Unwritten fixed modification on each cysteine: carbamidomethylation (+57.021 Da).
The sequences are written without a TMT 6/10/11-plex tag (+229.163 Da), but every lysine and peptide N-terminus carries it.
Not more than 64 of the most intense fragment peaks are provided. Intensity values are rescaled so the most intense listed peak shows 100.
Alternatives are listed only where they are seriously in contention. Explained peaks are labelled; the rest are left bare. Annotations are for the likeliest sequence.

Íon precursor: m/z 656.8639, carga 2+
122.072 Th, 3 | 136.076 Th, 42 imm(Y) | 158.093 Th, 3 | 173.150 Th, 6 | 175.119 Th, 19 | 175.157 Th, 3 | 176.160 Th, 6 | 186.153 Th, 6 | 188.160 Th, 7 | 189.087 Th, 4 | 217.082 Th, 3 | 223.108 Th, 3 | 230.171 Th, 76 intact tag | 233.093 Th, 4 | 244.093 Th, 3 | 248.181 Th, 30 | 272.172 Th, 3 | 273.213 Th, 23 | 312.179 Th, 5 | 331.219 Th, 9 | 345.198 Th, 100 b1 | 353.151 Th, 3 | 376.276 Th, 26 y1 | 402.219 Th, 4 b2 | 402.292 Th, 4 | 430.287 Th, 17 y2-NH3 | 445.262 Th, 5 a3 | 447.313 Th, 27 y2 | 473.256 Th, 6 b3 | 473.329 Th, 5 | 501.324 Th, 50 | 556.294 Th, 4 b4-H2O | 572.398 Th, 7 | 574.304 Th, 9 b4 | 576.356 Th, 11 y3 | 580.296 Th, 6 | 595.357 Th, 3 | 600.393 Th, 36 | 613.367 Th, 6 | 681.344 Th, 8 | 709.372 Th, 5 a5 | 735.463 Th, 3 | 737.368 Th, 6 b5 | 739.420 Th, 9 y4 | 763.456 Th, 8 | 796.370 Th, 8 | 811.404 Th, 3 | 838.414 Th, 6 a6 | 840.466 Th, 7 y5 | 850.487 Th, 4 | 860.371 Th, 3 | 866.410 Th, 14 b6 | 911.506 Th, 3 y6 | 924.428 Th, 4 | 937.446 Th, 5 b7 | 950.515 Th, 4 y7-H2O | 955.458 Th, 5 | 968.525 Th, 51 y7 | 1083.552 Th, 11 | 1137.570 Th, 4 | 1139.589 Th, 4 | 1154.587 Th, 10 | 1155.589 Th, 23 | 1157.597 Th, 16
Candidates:
#1 N(deam)GATYEAK, 99%
Modified residues: deamidation on N1
Formula: C52[13C]8H95N11[15N]2O19
Error: +4.3 ppm
Intensity explained: 54%
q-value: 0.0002
Taxon: Mus musculus
Observed mass: 1311.713 Da
Stretches of unproven order: none

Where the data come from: Species: Mus musculus. The sample: material: spinal cord, Triton X-100 insoluble fraction; extract: 0.5% Triton X-100 insoluble fraction. Digestion: trypsin. Measured on Orbitrap Fusion Lumos.